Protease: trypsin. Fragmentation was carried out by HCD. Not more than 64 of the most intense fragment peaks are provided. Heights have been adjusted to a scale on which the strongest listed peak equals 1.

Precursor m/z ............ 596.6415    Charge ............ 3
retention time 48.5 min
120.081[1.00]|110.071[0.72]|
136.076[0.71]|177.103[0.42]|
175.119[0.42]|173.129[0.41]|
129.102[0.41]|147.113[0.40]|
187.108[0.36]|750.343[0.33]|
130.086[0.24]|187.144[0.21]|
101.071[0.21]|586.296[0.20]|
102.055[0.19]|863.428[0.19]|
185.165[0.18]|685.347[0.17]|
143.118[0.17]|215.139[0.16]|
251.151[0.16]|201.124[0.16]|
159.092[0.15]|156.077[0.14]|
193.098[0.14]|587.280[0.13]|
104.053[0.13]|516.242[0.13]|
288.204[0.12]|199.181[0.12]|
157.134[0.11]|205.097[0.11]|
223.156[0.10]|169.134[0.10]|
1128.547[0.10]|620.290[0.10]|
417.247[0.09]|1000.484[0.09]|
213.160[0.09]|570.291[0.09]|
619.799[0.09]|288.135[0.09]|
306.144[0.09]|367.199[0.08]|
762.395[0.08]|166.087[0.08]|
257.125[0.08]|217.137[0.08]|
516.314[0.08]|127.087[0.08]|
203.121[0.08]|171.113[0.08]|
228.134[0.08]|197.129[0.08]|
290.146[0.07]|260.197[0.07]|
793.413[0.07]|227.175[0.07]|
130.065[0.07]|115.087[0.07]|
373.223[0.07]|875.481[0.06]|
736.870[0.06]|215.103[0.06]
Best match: GFTLLQGAHLYAPEDR 99%
Modifications: none
Bonds covered: 11 of 15
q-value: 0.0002
Observed mass: 1786.903 Da
Peptide ends: one end was not made by the enzyme
Annotated peaks: 101.071 -> Q immonium, 102.055 -> E immonium, 110.071 -> H immonium, 120.081 -> F immonium, 136.076 -> Y immonium, 175.119 -> y1, 177.103 -> a2, 187.144 -> internal-TL-CO, 197.129 -> internal-TL-H2O, 199.181 -> internal-LL-CO, 205.097 -> b2, 215.139 -> internal-TL, 223.156 -> internal-HL-CO, 227.175 -> internal-LL, 251.151 -> internal-HL, 257.125 -> internal-QGA, 288.135 -> b3-H2O, 290.146 -> y2, 306.144 -> b3, 516.242 -> y4, 587.280 -> y5, 619.799 -> y11-H2O++, 620.290 -> y11-NH3++, 685.347 -> y12++, 750.343 -> y6, 863.428 -> y7, 1000.484 -> y8, 1128.547 -> y10